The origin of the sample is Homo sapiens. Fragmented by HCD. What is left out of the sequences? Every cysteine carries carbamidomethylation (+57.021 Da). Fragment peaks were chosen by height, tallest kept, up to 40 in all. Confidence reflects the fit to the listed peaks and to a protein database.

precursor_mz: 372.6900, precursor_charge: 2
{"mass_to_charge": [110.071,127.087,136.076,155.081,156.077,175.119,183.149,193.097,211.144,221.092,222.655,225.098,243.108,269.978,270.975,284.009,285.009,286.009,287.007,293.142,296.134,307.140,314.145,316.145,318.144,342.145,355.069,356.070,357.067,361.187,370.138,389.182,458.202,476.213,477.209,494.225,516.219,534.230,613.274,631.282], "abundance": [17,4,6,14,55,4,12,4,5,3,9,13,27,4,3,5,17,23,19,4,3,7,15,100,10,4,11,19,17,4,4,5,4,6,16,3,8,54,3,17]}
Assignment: LPGYASH (0.90)
Modified residues: none | Precursor mass error: +7.0 ppm | Intensity explained: 72% | Bonds covered: 6 of 6 | Source protein: Nucleoside diphosphate-linked moiety X motif 6 (NUDT6, P53370) | Position in protein: 136-142 | Precursor neutral mass: 743.365 Da | Order not shown by the fragments: none
Interpreted peaks: 316.145 y6++, 156.077 y1, 534.230 y5, 243.108 y2, 631.282 y6, 110.071 immonium H, 477.209 y4, 314.145 y3, 155.081 internal-PG, 225.098 y2-H2O, 183.149 a2, 318.144 internal-PGY, 516.219 y5-H2O, 307.140 y6-H2O++, 136.076 immonium Y, 476.213 internal-PGYAS, 211.144 b2, 389.182 internal-PGYA, 127.087 internal-PG-CO, 193.097 internal-GY-CO, 221.092 internal-GY, 296.134 y3-H2O, 613.274 y6-H2O